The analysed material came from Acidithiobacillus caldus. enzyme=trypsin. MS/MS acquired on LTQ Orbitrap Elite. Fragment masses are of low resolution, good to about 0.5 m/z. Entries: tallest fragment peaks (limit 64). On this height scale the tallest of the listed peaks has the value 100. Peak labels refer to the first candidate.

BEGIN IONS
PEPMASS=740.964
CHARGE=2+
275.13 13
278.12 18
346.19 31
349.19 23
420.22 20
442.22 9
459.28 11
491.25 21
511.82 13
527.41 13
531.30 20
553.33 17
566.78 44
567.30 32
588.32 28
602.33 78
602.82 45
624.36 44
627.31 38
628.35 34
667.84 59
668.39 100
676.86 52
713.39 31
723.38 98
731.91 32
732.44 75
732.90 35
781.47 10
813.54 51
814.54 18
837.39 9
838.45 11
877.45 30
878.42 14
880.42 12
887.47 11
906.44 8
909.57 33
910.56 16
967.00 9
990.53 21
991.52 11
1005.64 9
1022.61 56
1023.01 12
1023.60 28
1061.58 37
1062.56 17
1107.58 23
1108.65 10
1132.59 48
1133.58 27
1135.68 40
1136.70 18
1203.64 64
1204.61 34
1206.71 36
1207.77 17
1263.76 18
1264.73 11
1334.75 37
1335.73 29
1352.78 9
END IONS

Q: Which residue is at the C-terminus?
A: It is lysine (K).

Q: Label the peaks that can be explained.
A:
m/z 275.13: y3
m/z 346.19: y4
m/z 459.28: y5
m/z 813.54: y9
m/z 553.33: b5
m/z 668.39: b6
m/z 781.47: b7
m/z 838.45: b8
m/z 909.57: b9
m/z 1022.61: b10
m/z 511.82: b10(2+)
m/z 1135.68: b11
m/z 1206.71: b12
m/z 1263.76: b13
m/z 1334.75: b14
m/z 442.22: y5-NH3
m/z 1005.64: b10-NH3
m/z 731.91: p-H2O(2+)
m/z 732.90: p-NH3(2+)
m/z 814.54: y9+i
m/z 1136.70: b11+i
m/z 1207.77: b12+i
m/z 1264.73: b13+i
m/z 1335.73: b14+i

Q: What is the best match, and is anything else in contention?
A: RLLGLDLGALIAGAK
Probability correct: 0.99
Close rivals: none